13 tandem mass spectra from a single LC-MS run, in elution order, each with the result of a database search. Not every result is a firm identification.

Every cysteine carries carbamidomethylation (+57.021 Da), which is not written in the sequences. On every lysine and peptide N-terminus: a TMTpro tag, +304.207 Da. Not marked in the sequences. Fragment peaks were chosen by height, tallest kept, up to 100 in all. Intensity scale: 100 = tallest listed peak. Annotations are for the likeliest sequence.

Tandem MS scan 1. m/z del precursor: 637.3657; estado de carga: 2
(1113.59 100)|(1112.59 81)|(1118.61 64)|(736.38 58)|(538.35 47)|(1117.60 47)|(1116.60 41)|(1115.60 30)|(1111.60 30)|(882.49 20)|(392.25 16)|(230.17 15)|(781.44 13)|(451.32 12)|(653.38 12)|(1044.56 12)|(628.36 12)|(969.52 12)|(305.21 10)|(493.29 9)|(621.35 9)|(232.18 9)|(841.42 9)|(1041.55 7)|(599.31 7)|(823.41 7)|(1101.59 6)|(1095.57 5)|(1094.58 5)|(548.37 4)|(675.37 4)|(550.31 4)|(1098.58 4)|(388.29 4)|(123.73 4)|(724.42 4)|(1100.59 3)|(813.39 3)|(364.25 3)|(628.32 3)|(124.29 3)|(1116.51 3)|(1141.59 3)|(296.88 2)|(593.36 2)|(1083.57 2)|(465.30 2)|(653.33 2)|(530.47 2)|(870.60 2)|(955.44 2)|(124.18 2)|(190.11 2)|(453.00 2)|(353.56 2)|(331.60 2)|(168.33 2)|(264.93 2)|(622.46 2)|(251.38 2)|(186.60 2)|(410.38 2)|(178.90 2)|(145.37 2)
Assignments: 451.32 (y1 +K) | 538.35 (y2 +S) | 653.38 (y3 +D) | 724.42 (y4 +A) | 781.44 (y5 +G) | 882.49 (y6 +T) | 392.25 (b1 +S) | 493.29 (b2 +T) | 550.31 (b3 +G) | 621.35 (b4 +A) | 736.38 (b5 +D) | 823.41 (b6 +S) | 364.25 (a1) | 465.30 (a2) | 593.36 (a4) | 628.36 (prec-H2O++) | 305.21 (whole tag)
Peptide matches:
- STGADSK 0.99
Organism: Mus musculus

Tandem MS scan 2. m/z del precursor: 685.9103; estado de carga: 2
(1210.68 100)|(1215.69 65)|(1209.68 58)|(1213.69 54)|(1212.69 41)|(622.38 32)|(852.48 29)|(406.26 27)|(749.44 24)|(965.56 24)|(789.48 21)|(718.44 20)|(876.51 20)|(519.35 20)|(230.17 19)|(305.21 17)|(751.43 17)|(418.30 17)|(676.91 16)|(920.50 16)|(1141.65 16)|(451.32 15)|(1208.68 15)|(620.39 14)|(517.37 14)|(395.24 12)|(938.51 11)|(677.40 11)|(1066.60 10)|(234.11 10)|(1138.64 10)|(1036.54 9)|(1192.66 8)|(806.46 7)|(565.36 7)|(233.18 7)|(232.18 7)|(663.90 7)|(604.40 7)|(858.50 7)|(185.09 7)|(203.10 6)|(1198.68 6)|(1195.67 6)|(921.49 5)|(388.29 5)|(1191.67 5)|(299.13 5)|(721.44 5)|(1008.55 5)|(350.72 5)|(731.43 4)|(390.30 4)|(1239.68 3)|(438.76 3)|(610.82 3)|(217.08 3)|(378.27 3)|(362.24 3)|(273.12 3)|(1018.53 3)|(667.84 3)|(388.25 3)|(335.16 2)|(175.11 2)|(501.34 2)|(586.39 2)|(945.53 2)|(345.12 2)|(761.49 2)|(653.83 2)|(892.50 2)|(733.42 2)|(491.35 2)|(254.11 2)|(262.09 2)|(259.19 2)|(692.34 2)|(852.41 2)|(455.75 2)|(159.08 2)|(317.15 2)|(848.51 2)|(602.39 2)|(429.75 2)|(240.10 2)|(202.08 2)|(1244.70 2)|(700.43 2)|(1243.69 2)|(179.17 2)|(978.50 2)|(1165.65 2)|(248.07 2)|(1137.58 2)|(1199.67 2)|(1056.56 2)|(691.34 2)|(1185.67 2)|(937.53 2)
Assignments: 451.32 (y1 +K) | 565.36 (y2 +N) | 622.38 (y3 +G) | 751.43 (y4 +E) | 852.48 (y5 +T) | 965.56 (y6 +L) | 406.26 (b1 +T) | 519.35 (b2 +L) | 620.39 (b3 +T) | 749.44 (b4 +E) | 806.46 (b5 +G) | 920.50 (b6 +N) | 733.42 (y4-H2O) | 501.34 (b2-H2O) | 602.39 (b3-H2O) | 731.43 (b4-H2O) | 378.27 (a1) | 491.35 (a2) | 721.44 (a4) | 676.91 (prec-H2O++) | 677.40 (prec-NH3++) | 305.21 (whole tag)
Peptide matches:
- TLTEGNK 0.99
Organism: Mus musculus

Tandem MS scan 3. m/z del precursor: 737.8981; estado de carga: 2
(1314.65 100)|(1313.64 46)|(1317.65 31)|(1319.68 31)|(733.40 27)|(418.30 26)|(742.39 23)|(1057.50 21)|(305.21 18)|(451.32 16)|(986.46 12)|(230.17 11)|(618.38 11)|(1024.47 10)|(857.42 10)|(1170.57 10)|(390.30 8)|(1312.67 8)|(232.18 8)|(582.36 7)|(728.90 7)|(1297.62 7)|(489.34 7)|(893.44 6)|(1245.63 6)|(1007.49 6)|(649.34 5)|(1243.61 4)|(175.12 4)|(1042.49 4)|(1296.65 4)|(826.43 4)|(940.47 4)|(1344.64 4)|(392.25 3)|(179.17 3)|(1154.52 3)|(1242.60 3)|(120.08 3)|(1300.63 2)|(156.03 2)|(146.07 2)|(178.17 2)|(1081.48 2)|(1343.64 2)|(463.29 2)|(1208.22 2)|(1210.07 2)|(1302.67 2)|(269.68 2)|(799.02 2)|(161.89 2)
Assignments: 451.32 (y1 +K) | 582.36 (y2 +M) | 742.39 (y3 +C) | 857.42 (y4 +D) | 986.46 (y5 +E) | 1057.50 (y6 +A) | 418.30 (b1 +L) | 489.34 (b2 +A) | 618.38 (b3 +E) | 733.40 (b4 +D) | 893.44 (b5 +C) | 1024.47 (b6 +M) | 390.30 (a1) | 728.90 (prec-H2O++) | 305.21 (whole tag)
Peptide matches:
- LAEDCMK 0.99
Organism: Mus musculus

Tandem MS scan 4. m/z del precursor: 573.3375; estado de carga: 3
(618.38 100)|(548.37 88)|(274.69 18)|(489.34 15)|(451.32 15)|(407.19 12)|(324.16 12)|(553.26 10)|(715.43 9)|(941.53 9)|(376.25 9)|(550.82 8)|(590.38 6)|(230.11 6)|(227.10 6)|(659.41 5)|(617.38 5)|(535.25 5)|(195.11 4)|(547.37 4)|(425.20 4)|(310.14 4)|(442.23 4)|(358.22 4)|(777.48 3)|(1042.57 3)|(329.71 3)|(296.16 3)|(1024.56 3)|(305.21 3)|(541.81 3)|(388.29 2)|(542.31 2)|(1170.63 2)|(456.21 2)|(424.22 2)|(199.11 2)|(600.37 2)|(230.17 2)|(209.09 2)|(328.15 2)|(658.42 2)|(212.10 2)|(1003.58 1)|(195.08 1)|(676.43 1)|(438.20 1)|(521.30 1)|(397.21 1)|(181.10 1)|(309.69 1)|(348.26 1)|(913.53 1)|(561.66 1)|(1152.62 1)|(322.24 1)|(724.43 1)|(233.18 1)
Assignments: 451.32 (y1 +K) | 548.37 (y2 +P) | 274.69 (y2++) | 676.43 (y3 +Q) | 777.48 (y4 +T) | 1003.58 (y6 +PE) | 550.82 (y7++ +P) | 376.25 (b1 +A) | 489.34 (b2 +L) | 618.38 (b3 +E) | 715.43 (b4 +P) | 941.53 (b6 +PE) | 1042.57 (b7 +T) | 1170.63 (b8 +Q) | 658.42 (y3-H2O) | 659.41 (y3-NH3) | 541.81 (y7-H2O++) | 542.31 (y7-NH3++) | 600.37 (b3-H2O) | 1024.56 (b7-H2O) | 1152.62 (b8-H2O) | 348.26 (a1) | 590.38 (a3) | 913.53 (a6) | 195.11 (internal PP) | 199.11 (internal EP-CO) | 209.09 (internal EP-H2O) | 212.10 (internal TQ-H2O) | 227.10 (internal EP) | 230.11 (internal TQ) | 310.14 (internal PET-H2O) | 324.16 (internal EPP) | 328.15 (internal PET) | 425.20 (internal PPET) | 456.21 (internal PETQ) | 553.26 (internal PPETQ) | 305.21 (whole tag)
Peptide matches:
- ALEPPETQPK 0.99
Organism: Mus musculus

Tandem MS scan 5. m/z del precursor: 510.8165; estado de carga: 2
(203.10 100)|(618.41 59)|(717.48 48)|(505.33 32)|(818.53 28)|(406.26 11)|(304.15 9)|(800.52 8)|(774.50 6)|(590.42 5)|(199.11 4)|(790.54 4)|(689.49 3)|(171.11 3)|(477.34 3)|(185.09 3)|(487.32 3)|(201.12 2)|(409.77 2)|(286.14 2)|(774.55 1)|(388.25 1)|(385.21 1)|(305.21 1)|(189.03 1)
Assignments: 203.10 (y2 +PS) | 304.15 (y3 +T) | 406.26 (b1 +T) | 505.33 (b2 +V) | 618.41 (b3 +I) | 717.48 (b4 +V) | 818.53 (b5 +T) | 185.09 (y2-H2O) | 286.14 (y3-H2O) | 385.21 (y4-H2O) | 487.32 (b2-H2O) | 800.52 (b5-H2O) | 477.34 (a2) | 590.42 (a3) | 689.49 (a4) | 790.54 (a5) | 171.11 (internal TP-CO) | 199.11 (internal TP) | 201.12 (internal VT) | 305.21 (whole tag)
Peptide matches:
- TVIVTPS 0.98
Organism: Mus musculus

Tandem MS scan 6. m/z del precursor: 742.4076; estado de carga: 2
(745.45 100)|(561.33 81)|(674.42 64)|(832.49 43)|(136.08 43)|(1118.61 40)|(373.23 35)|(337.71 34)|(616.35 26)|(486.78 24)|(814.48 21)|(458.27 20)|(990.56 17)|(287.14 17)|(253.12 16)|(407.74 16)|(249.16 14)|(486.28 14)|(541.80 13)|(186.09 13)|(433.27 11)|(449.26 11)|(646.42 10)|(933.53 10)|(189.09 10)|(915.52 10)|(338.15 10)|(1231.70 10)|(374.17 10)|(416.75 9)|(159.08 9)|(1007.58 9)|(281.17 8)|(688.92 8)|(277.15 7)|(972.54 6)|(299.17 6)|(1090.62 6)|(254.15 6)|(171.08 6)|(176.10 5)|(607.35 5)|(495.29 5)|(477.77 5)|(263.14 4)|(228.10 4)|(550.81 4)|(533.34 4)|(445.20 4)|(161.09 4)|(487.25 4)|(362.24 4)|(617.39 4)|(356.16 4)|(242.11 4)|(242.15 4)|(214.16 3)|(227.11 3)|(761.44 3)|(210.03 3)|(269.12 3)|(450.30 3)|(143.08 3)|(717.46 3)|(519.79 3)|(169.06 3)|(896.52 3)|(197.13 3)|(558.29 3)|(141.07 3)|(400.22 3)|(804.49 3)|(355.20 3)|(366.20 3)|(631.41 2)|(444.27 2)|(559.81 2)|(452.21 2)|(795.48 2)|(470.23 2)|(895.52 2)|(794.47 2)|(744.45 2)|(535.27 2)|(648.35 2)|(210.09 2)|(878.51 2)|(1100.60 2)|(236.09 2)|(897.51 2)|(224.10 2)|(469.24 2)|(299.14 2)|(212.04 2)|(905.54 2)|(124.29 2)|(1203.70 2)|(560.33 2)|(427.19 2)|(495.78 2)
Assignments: 253.12 (y2 +YA) | 366.20 (y3 +L) | 362.24 (b1 +G) | 433.27 (b2 +A) | 561.33 (b3 +Q) | 674.42 (b4 +I) | 745.45 (b5 +A) | 832.49 (b6 +S) | 933.53 (b7 +T) | 990.56 (b8 +G) | 1118.61 (b9 +Q) | 1231.70 (b10 +L) | 814.48 (b6-H2O) | 915.52 (b7-H2O) | 972.54 (b8-H2O) | 1100.60 (b9-H2O) | 533.34 (a3) | 646.42 (a4) | 717.46 (a5) | 804.49 (a6) | 905.54 (a7) | 1090.62 (a9) | 1203.70 (a10) | 141.07 (internal AS-H2O) | 159.08 (internal AS) | 161.09 (internal ST-CO) | 171.08 (internal ST-H2O) | 186.09 (internal GQ) | 189.09 (internal ST) | 214.16 (internal QI-CO) | 242.15 (internal QI) | 249.16 (internal LY-CO) | 269.12 (internal TGQ-H2O) | 277.15 (internal LY) | 287.14 (internal TGQ) | 299.17 (internal GQL) | 374.17 (internal STGQ) | 400.22 (internal QIAS) | 136.08 (immonium Y)
Peptide matches:
- GAQIASTGQLYA 0.99
Organism: Mus musculus

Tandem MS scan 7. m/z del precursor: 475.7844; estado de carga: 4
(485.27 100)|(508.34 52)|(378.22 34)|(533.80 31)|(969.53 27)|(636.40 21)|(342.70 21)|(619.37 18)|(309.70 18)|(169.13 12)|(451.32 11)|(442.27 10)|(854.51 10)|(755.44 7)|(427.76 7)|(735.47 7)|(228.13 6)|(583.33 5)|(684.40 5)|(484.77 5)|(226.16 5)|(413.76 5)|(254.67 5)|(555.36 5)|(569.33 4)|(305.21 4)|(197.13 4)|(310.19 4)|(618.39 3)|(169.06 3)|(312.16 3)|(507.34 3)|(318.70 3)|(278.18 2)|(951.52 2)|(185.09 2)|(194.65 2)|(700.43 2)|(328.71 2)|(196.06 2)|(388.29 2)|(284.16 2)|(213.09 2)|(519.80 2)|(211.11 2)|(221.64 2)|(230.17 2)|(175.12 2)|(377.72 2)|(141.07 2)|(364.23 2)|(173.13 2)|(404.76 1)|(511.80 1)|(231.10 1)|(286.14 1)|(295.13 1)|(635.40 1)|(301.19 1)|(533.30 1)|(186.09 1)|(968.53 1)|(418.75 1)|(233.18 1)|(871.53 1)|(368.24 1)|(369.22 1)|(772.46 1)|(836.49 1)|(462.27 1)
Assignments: 451.32 (y1 +K) | 226.16 (y1++) | 508.34 (y2 +G) | 254.67 (y2++) | 636.40 (y3 +Q) | 318.70 (y3++) | 735.47 (y4 +V) | 368.24 (y4++) | 442.27 (b1 +H) | 221.64 (b1++) | 555.36 (b2 +L) | 278.18 (b2++) | 684.40 (b3 +E) | 342.70 (b3++) | 755.44 (b4 +A) | 378.22 (b4++) | 854.51 (b5 +V) | 427.76 (b5++) | 969.53 (b6 +D) | 485.27 (b6++) | 533.80 (b7++ +P) | 583.33 (b8++ +V) | 618.39 (y3-H2O) | 619.37 (y3-NH3) | 310.19 (y3-NH3++) | 369.22 (b4-H2O++) | 836.49 (b5-H2O) | 418.75 (b5-H2O++) | 951.52 (b6-H2O) | 169.13 (internal PV-CO) | 185.09 (internal DP-CO) | 186.09 (internal QG) | 197.13 (internal PV) | 213.09 (internal DP) | 228.13 (internal VQ) | 286.14 (internal AVD) | 312.16 (internal VDP) | 305.21 (whole tag)
Peptide matches:
- HLEAVDPVVQGK 0.99
Organism: Mus musculus

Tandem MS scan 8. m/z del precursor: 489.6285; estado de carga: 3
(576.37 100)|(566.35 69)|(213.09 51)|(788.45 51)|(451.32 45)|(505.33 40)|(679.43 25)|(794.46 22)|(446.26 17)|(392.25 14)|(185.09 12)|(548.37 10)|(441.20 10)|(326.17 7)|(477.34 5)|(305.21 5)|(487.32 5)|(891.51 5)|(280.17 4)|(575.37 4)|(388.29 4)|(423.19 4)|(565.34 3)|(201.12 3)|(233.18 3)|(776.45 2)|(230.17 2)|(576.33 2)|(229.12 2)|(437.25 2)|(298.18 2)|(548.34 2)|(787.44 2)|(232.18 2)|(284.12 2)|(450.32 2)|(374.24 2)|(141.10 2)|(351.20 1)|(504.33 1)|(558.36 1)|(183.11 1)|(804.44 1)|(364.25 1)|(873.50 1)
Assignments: 451.32 (y1 +K) | 566.35 (y2 +D) | 679.43 (y3 +L) | 794.46 (y4 +D) | 891.51 (y5 +P) | 446.26 (y5++) | 392.25 (b1 +S) | 505.33 (b2 +L) | 576.37 (b3 +A) | 788.45 (b5 +PD) | 548.34 (y2-H2O) | 776.45 (y4-H2O) | 873.50 (y5-H2O) | 437.25 (y5-H2O++) | 487.32 (b2-H2O) | 558.36 (b3-H2O) | 364.25 (a1) | 477.34 (a2) | 548.37 (a3) | 185.09 (internal PD-CO) | 201.12 (internal DL-CO) | 213.09 (internal PD) | 229.12 (internal DL) | 284.12 (internal APD) | 326.17 (internal PDL) | 441.20 (internal PDLD) | 305.21 (whole tag)
Peptide matches:
- SLAPDLDK 0.99

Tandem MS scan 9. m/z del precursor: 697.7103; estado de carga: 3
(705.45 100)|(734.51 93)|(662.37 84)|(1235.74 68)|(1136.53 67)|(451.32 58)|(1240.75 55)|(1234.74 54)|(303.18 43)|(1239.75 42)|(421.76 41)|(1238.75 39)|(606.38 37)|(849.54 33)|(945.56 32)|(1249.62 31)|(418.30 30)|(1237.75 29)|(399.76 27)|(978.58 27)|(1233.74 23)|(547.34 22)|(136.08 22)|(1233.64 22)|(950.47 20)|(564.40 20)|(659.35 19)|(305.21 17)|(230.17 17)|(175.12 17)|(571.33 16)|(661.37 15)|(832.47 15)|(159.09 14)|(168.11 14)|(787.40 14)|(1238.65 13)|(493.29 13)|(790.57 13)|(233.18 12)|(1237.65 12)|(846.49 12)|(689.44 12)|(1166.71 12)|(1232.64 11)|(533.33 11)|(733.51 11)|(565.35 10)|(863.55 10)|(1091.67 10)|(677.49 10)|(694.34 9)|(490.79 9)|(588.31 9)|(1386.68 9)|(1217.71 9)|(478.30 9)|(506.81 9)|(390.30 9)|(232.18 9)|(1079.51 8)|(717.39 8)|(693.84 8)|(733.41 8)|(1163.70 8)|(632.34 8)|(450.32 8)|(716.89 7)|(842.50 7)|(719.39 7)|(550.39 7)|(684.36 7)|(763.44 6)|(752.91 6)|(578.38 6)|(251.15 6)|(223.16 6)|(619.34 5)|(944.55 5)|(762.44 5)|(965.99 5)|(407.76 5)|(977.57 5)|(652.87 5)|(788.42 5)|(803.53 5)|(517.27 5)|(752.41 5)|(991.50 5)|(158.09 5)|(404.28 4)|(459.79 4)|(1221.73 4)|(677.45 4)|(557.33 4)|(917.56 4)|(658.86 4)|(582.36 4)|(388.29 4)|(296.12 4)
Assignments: 175.12 (y1 +R) | 303.18 (y3 +GA) | 517.27 (y5 +VD) | 588.31 (y6 +A) | 659.35 (y7 +A) | 787.40 (y8 +Q) | 950.47 (y9 +Y) | 1079.51 (y10 +E) | 1136.53 (y11 +G) | 1249.62 (y12 +L) | 1386.68 (y13 +H) | 693.84 (y13++) | 493.29 (b2 +ST) | 606.38 (b3 +L) | 705.45 (b4 +V) | 842.50 (b5 +H) | 421.76 (b5++) | 478.30 (b6++ +L) | 506.81 (b7++ +G) | 571.33 (b8++ +E) | 652.87 (b9++ +Y) | 716.89 (b10++ +Q) | 752.41 (b11++ +A) | 158.09 (y1-NH3) | 578.38 (a3) | 677.45 (a4) | 136.08 (immonium Y) | 305.21 (whole tag) | 694.34 (y13++ M+1) | 717.39 (b10++ M+1) | 752.91 (b11++ M+1)
Peptide matches:
- STLVHLGEYQAAVDGAR 0.99

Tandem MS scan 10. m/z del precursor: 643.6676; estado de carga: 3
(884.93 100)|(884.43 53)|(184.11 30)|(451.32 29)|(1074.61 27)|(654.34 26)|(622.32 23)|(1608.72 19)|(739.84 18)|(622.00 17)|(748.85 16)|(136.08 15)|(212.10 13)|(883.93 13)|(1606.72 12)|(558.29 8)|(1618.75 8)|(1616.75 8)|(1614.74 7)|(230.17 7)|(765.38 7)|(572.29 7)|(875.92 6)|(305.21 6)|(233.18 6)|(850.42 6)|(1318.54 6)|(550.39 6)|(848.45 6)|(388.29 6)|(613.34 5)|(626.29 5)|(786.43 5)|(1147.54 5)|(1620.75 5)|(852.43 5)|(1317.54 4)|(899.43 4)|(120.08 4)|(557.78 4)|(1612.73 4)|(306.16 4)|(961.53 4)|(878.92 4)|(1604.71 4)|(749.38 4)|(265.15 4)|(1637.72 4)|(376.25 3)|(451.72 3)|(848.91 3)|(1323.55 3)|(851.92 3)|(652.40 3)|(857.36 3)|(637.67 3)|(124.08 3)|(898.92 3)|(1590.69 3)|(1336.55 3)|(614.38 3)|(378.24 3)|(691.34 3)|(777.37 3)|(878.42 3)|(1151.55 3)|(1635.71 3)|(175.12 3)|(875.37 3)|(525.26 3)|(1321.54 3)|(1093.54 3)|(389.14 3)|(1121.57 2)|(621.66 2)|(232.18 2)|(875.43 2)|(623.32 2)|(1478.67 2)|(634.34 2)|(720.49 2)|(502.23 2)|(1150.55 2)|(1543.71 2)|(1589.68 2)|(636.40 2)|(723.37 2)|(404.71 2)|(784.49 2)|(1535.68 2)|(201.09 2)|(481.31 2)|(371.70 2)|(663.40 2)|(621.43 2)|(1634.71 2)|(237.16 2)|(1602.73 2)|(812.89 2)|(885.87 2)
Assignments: 451.32 (y1 +K) | 404.71 (y4++ +YGD[+21.9819]) | 1093.54 (y7 +GVE) | 654.34 (y9++ +TL) | 777.37 (y11++ +MD) | 376.25 (b1 +A) | 622.32 (b3 +MD) | 723.37 (b4 +T) | 1121.57 (b8) | 1478.67 (b11 +YGD[+21.9819]) | 637.67 (prec-H2O+++) | 136.08 (immonium Y) | 305.21 (whole tag)
Peptide matches:
- AMDTLGVEYGDK plus a sodium ion in place of a proton (+21.982 Da), site not determined 0.90
Organism: Mus musculus

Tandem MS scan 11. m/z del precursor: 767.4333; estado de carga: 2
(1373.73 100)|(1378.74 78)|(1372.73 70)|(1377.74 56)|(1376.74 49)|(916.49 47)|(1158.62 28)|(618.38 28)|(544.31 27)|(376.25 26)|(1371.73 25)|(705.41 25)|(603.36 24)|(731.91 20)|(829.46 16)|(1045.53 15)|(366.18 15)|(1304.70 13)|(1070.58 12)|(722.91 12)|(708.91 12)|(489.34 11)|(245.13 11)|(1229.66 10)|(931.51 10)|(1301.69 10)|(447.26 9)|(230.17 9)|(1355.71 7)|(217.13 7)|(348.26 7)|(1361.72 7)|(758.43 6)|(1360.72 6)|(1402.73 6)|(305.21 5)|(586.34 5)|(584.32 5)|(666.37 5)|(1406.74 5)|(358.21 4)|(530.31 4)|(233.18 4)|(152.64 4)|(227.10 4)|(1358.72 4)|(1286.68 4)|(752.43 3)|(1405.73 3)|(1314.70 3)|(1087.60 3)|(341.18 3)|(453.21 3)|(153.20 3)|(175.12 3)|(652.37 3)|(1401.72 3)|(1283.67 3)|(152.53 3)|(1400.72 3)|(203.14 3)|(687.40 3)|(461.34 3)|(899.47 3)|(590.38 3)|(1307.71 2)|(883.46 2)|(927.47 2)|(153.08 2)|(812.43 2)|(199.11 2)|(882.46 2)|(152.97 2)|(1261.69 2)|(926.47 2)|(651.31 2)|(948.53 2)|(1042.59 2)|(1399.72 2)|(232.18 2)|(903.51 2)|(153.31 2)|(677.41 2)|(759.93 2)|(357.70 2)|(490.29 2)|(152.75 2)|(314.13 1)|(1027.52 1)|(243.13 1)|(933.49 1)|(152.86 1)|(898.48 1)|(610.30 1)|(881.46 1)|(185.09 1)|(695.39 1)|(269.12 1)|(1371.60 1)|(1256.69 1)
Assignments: 203.14 (y2 +LA) | 447.26 (y4 +PF) | 603.36 (y5 +R) | 829.46 (y7 +PE) | 916.49 (y8 +S) | 1045.53 (y9 +E) | 1158.62 (y10 +L) | 376.25 (b1 +A) | 489.34 (b2 +L) | 618.38 (b3 +E) | 705.41 (b4 +S) | 931.51 (b6 +PE) | 1087.60 (b7 +R) | 544.31 (b7++) | 666.37 (b9++ +PF) | 722.91 (b10++ +L) | 586.34 (y5-NH3) | 357.70 (y6-H2O++) | 812.43 (y7-NH3) | 898.48 (y8-H2O) | 899.47 (y8-NH3) | 1027.52 (y9-H2O) | 687.40 (b4-H2O) | 1070.58 (b7-NH3) | 584.32 (b8-NH3++) | 1314.70 (b9-NH3) | 348.26 (a1) | 461.34 (a2) | 590.38 (a3) | 677.41 (a4) | 903.51 (a6) | 758.43 (prec-H2O++) | 314.13 (internal ESP) | 358.21 (internal PFL) | 305.21 (whole tag)
Peptide matches:
- ALESPERPFLA 0.99
Organism: Mus musculus

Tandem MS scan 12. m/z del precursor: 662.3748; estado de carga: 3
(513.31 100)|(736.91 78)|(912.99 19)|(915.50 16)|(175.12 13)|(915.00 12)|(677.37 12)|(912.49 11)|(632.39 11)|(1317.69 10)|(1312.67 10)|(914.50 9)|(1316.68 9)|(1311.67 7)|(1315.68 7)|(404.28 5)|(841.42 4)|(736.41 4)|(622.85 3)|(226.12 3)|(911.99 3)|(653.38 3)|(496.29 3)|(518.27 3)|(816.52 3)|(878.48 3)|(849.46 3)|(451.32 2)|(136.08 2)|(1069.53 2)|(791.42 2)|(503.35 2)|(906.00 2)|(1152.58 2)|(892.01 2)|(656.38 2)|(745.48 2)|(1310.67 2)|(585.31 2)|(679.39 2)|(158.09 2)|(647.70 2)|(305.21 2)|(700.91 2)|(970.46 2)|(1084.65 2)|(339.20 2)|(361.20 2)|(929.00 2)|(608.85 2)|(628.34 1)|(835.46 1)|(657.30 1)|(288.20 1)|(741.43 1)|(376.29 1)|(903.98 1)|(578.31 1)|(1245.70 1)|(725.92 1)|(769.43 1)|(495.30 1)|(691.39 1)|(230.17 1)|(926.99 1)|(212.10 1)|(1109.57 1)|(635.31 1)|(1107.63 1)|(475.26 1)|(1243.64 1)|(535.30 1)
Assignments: -
Peptide matches: unidentified

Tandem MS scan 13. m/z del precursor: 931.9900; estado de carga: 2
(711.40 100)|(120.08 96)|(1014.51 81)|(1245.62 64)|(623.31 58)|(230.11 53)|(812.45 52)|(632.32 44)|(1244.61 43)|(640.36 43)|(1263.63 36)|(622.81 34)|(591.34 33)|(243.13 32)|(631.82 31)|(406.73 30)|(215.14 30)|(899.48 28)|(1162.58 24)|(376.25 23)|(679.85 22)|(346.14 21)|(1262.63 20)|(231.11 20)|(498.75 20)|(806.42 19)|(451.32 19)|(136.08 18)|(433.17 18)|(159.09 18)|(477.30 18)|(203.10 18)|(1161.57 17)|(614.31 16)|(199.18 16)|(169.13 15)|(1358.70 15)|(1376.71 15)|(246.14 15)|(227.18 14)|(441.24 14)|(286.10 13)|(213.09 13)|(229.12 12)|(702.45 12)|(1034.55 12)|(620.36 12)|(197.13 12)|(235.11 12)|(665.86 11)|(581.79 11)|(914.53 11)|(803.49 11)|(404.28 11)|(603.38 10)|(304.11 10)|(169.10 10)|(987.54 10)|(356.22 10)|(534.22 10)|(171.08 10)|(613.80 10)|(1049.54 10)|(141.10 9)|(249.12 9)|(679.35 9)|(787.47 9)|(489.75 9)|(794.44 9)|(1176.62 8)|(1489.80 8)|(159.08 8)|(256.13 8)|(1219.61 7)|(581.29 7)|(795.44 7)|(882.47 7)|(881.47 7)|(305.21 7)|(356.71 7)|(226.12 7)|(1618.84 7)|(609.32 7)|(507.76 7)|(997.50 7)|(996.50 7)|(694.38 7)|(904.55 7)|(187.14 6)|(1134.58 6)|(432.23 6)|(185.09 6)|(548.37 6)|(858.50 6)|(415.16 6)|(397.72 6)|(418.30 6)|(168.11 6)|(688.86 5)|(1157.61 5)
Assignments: 246.14 (y2 +LN) | 376.25 (b1 +A) | 477.30 (b2 +T) | 640.36 (b3 +Y) | 711.40 (b4 +A) | 812.45 (b5 +T) | 899.48 (b6 +S) | 1014.51 (b7 +D) | 1161.57 (b8 +F) | 1262.63 (b9 +T) | 229.12 (y2-NH3) | 794.44 (b5-H2O) | 881.47 (b6-H2O) | 996.50 (b7-H2O) | 1244.61 (b9-H2O) | 286.10 (internal TSD-H2O) | 304.11 (internal TSD) | 356.22 (internal LLE) | 120.08 (immonium F) | 136.08 (immonium Y) | 305.21 (whole tag) | 882.47 (b6-H2O M+1) | 997.50 (b7-H2O M+1) | 1162.58 (b8 M+1) | 1245.62 (b9-H2O M+1)
Peptide matches:
- ATYATSDFTLLELN 0.99
Organism: Achromobacter lyticus

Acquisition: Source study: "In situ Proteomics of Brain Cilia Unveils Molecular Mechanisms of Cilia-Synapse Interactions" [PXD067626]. The specimen is from Mus musculus. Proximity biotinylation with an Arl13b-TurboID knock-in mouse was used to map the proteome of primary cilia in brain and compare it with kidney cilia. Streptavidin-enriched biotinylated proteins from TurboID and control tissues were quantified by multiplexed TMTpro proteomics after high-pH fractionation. Conditions of this sample: extract: streptavidin-enriched biotinylated proteins; fraction: fraction 5. Enzymatic digestion was performed using trypsin. The fragments were produced by HCD.